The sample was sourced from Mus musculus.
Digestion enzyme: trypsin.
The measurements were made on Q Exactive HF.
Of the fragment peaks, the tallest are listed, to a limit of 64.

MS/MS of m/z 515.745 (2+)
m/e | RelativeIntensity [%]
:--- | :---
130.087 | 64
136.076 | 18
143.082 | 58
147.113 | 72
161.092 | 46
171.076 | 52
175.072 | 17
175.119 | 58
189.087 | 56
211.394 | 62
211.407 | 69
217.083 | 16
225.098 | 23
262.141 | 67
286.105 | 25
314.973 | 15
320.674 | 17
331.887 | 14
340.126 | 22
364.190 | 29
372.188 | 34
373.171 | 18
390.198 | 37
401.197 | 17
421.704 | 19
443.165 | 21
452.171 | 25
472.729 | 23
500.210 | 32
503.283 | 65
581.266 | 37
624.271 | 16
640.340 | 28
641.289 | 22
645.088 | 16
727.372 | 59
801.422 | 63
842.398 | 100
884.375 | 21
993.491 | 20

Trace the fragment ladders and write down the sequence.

The precursor ion (m/z 515.745, charge 2+) has a neutral mass of 1029.475 Da.

y series, reading in from the C-terminus, initial value water plus a proton (19.018):
y1 147.113: +128.095 = K
y2 262.141: +115.028 = D
y3 390.198: +128.057 = Q
y4 503.283: +113.085 = L/I
y5 640.340: +137.057 = H
y6 727.372: +87.032 = S
y7 842.398: +115.026 = D
Subtract the last y ion from the whole peptide (MH+): 188.08 = a gap that may be S + T (this step gives no order)

With a proton (1.007) as the starting point, the b ladder from the N-terminus reads:
b2 189.087: +188.080 = a gap that may be G + M, or S + T (this step gives no order)
b 641.289: +452.202 = a gap that this step does not resolve
b 884.375: +243.086 = a gap that may be D + Q, or E + N, or G + W (this step gives no order)
Step from the final b ion to the whole peptide (MH+ - H2O): 128.10 = K

The steps fix [gap 188.080]DSHLQDK, where a mass stands for residues that they leave open. L = Leu or Ile.

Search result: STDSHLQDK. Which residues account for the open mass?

- ST: calculated 188.080, observed 188.080
Peptide mass: 1029.473 Da (calculated).

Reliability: 99%
Assigned peaks:
  130.09 y(1)-17
  147.11 y(1)
  161.09 a(2)
  171.08 b(2)-18
  189.09 b(2)
  217.08 TD internal
  225.10 SH internal
  262.14 y(2)
  286.11 b(3)-18
  320.67 y(5)^2+
  340.13 DSH internal
  364.19 y(6)^2+
  372.19 y(3)-18
  373.17 y(3)-17
  390.20 y(3)
  421.70 y(7)^2+
  503.28 y(4)
  640.34 y(5)
  641.29 b(6)
  727.37 y(6)
  842.40 y(7)
  884.38 b(8)